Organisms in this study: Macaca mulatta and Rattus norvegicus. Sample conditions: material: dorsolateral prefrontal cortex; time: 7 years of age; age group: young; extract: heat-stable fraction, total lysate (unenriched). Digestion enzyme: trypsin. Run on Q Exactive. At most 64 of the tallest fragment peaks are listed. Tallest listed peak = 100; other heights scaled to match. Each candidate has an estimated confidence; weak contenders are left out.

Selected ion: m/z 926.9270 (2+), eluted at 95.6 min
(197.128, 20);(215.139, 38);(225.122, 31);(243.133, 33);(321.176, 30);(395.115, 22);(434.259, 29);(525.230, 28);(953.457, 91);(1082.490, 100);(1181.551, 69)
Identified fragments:
  321.176 y(3)
  434.259 y(4)
  953.457 y(9)
  1082.490 y(10)
  1181.551 y(11)
  243.133 b(2)
  225.122 b(2)-H2O
  525.230 b(5)-H2O
  215.139 a(2)
Possible sequences:
- ELENGEVEGEDAFLSSK (highly likely)
Modified residues: none; Precursor mass error: +1.1 ppm; Bonds covered: 6 of 16; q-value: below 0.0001